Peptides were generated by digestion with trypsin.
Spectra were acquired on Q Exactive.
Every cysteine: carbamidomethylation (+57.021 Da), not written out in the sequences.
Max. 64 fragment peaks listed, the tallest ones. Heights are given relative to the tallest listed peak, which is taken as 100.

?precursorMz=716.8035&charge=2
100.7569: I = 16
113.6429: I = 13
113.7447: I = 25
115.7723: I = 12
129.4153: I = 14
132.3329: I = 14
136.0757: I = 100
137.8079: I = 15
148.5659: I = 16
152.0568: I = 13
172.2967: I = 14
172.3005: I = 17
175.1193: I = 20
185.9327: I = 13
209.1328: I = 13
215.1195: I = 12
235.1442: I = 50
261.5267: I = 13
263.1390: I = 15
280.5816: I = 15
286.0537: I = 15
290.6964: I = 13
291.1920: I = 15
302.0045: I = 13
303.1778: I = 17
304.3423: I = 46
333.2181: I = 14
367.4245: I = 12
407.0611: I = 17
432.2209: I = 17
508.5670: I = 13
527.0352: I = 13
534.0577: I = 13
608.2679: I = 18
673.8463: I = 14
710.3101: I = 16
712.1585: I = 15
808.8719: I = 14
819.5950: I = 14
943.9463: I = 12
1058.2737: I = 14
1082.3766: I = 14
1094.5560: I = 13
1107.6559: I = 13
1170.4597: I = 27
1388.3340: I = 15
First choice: VYGSSNDYDEQR, very strong
Formula: C59H85N17O25 | Matched intensity: 33% | Backbone bonds with an ion: 6 of 11 | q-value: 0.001 | Measured neutral mass: 1431.592 Da
Peak assignments: [(136.0757, "immonium Y"), (175.1193, "y(1)"), (235.1442, "a(2)"), (263.1390, "b(2)"), (303.1778, "y(2)"), (432.2209, "y(3)"), (608.2679, "b(6)"), (710.3101, "y(5)"), (1170.4597, "y(10)")]